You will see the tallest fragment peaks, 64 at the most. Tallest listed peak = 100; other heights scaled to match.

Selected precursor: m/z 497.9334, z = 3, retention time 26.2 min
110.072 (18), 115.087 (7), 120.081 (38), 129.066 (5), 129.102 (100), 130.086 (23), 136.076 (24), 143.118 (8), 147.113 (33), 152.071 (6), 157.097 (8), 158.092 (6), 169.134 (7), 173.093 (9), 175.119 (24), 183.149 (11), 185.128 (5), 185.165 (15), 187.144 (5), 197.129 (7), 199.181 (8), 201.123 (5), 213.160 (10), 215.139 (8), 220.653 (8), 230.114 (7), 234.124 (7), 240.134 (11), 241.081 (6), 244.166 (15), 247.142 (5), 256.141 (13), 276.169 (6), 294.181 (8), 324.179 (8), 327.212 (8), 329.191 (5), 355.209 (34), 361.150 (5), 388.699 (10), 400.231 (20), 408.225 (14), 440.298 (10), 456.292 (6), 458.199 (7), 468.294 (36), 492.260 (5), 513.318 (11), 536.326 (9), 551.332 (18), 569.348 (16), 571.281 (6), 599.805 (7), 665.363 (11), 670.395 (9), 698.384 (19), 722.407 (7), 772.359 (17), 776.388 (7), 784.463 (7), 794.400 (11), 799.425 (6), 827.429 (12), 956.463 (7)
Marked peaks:
imm(F): 120.081
y1-H2O: 129.102
y1-NH3: 130.086
y1: 147.113
int VI-CO: 185.165
int IT-CO: 187.144
int IT-H2O: 197.129
int VI: 213.160
int IT: 215.139
b2: 256.141
b5-H2O^2: 276.169
y2: 294.181
y5-H2O^2: 324.179
a3: 327.212
b3: 355.209
y6-H2O^2: 388.699
y3: 408.225
a4: 440.298
b4: 468.294
precursor-NH3^3: 492.260
y4: 536.326
b5-H2O: 551.332
b5: 569.348
b10^2: 599.805
y5: 665.363
b6: 698.384
y6-H2O: 776.388
y6: 794.400
b7: 827.429
b8: 956.463
Hits:
1. (+27.99)-ARVITEEEKNFK 85%
Share of listed intensity explained: 62%
Source protein: Large ribosomal subunit protein eL13 (Rpl13, P47963)
Protein positions: 166-177
Organism: Mus musculus
Observed mass: 1490.778 Da
Order taken from the database: A1-R2

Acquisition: The sample analysed here came from Mus musculus. The sample: strain: RAW264.7; material: macrophage cell line whole-cell lysate; time: 20 minutes; extract: anti-Gpr54 immunoprecipitation, on-bead tryptic digest. Proteins were digested with trypsin. Instrument used: Q Exactive. Fragmentation used: HCD.